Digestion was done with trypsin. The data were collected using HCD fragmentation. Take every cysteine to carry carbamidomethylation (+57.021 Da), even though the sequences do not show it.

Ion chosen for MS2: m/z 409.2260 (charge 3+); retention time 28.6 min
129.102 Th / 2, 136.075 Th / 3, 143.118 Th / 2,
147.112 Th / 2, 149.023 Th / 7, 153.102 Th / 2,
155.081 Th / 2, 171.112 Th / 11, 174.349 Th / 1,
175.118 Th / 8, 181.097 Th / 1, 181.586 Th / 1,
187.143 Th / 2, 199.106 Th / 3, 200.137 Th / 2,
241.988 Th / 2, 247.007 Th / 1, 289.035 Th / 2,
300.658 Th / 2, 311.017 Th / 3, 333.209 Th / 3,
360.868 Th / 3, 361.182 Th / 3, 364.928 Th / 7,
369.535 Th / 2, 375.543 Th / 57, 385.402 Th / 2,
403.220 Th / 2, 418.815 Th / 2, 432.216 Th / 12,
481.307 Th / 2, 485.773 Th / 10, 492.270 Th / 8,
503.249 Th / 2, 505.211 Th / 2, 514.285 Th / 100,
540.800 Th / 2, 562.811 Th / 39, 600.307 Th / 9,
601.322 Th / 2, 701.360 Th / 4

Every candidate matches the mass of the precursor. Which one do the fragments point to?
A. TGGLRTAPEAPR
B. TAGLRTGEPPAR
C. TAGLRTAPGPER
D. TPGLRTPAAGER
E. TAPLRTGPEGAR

The answer is D. Matched ions (b and y): 2 for A, 2 for B, 2 for C, 12 for D and 3 for E.

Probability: 99%
Peak labels: y1 +R = 175.118; y3 +GE = 361.182; y3(2+) = 181.097; y4 +A = 432.216; y5 +A = 503.249; y6 +P = 600.307; y6(2+) = 300.658; y7 +T = 701.360; y9(2+) +LR = 485.773; y10(2+) +G = 514.285; y11(2+) +P = 562.811; y11(3+) = 375.543; b2 +TP = 199.106; a2 = 171.112; parent-H2O(3+) = 403.220; PG internal = 155.081